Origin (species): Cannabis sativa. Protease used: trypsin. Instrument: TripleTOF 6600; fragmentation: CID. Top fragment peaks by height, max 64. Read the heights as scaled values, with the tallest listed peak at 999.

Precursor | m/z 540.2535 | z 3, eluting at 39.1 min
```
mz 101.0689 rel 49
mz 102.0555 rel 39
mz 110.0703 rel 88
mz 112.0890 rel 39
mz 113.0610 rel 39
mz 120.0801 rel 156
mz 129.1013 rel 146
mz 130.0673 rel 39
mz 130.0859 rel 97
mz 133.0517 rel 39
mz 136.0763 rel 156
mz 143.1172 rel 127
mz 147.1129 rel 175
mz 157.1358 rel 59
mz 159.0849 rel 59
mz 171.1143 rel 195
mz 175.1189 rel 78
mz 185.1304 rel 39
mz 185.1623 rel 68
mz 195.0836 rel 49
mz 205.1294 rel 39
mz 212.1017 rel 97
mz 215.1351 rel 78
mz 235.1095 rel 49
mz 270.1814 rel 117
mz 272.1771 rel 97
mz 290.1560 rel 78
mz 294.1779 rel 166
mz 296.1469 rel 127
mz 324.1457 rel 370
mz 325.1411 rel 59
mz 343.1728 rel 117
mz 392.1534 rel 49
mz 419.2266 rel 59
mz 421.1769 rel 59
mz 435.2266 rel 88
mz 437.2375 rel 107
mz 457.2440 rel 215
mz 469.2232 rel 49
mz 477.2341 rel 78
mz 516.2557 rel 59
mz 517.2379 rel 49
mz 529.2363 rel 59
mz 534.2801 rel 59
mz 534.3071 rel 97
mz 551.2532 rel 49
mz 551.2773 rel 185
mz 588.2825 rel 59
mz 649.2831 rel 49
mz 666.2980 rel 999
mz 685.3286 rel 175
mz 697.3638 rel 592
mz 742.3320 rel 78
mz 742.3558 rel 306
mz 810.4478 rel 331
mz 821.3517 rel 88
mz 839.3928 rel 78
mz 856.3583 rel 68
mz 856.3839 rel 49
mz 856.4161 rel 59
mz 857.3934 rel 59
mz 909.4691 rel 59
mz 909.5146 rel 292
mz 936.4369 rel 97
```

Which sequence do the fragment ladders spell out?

Converting the precursor at m/z 540.2535 (3+) to neutral mass gives 1617.739 Da.

y ions, from the C-terminus, starting at water plus a proton (19.018):
y1 147.1129: +128.0951 = K
y2 294.1779: +147.0650 = F
y3 457.2440: +163.0661 = Y
y4 588.2825: +131.0385 = M
y5 685.3286: +97.0461 = P
y6 742.3558: +57.0272 = G
y7 856.4161: +114.0603 = N
End of the y ladder to MH+: 762.33 = residues left unassigned

Beginning at a proton (1.007), read the b ions from the N-terminus:
b2 324.1457: +323.1384 = perhaps H + W (order unknown)
b3 437.2375: +113.0918 = L/I
b4 551.2773: +114.0398 = N
b5 666.2980: +115.0207 = D

The complement of y 856.4161 lies 97.04 from b 666.2980: P

These steps get as far as {323.1384}LNDPNGPMYFK, leaving the gaps open. Any L could be I.

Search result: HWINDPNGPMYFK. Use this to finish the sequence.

HW accounts for the 323.1384 gap (calc. 323.138).
Peptide mass: 1617.740 Da (calculated).

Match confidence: 0.99
Labelled peaks: 110.0703 is imm H | 120.0801 is imm F | 129.1013 is y1-18 | 130.0859 is y1-17 | 136.0763 is imm Y | 147.1129 is y1 | 212.1017 is internal PN | 294.1779 is y2 | 296.1469 is a2 | 324.1457 is b2 | 325.1411 is b5-17^2+ | 343.1728 is y5^2+ | 419.2266 is b3-18 | 437.2375 is b3 | 457.2440 is y3 | 477.2341 is y8^2+ | 551.2773 is b4 | 588.2825 is y4 | 649.2831 is b5-17 | 666.2980 is b5 | 685.3286 is y5 | 742.3558 is y6 | 856.4161 is y7 | 936.4369 is y8-17